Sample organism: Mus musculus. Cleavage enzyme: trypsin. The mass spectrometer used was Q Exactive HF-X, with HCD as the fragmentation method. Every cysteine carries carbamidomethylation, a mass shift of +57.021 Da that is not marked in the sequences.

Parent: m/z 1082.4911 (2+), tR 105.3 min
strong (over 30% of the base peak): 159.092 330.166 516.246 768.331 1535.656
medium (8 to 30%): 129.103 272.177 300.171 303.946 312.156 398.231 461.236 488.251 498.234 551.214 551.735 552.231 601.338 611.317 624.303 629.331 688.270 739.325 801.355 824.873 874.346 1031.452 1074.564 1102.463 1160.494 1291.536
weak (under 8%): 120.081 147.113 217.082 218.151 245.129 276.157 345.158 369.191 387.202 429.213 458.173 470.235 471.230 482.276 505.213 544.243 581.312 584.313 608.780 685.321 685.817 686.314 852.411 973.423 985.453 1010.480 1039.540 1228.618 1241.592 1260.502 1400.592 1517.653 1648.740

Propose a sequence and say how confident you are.
- ESIWLPFMETELHCDEK (secure, 99%)

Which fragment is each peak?
147.113 [y1]; 276.157 [y2]; 551.214 [y4]; 688.270 [y5]; 801.355 [y6]; 1031.452 [y8]; 1160.494 [y9]; 1291.536 [y10]; 1535.656 [y12]; 768.331 [y12^2+]; 1648.740 [y13]; 824.873 [y13^2+]; 217.082 [b2]; 330.166 [b3]; 516.246 [b4]; 629.331 [b5]; 129.103 [y1-18]; 1517.653 [y12-18]; 312.156 [b3-18]; 498.234 [b4-18]; 611.317 [b5-18]; 488.251 [a4]; 601.338 [a5]; 245.129 [internal PF]; 272.177 [internal IW-28]; 300.171 [internal IW]; 369.191 [internal SIW-18]; 387.202 [internal SIW]; 505.213 [internal PFME]; 120.081 [immonium F]; 159.092 [immonium W]